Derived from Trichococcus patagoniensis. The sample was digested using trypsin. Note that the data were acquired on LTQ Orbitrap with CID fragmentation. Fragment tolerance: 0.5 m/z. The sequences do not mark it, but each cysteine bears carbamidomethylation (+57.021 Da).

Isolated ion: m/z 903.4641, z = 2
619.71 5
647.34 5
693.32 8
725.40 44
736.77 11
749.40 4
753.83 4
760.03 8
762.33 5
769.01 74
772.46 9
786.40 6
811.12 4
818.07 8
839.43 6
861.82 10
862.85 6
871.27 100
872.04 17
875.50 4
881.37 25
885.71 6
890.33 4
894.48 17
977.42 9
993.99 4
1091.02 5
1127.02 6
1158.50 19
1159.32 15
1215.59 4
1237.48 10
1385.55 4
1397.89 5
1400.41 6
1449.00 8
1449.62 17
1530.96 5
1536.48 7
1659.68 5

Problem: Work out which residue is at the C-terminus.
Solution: K = lysine.

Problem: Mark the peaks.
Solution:
y5 647.34
y6 762.33
y8 977.42
y10 1237.48
y12 1449.62
y12 2+ 725.40
y13 1536.48
y13 2+ 769.01
b13 1400.41
b15 1659.68
y13-H2O 2+ 760.03
b8-H2O 811.12
parent-H2O 2+ 894.48

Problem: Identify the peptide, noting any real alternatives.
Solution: {"GLVSPDM(+15.99)LTNDIQMKK": "secure, 99%"}

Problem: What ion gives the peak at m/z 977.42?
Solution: m/z 977.42 is due to y8, that is, the last 8 residues (TNDIQMKK), charge 1+.

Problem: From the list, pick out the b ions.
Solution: b13 and b15.

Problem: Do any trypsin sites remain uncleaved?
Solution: 1 altogether: after K15.

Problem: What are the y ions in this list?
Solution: y5, y6, y8, y10, y12 and y13.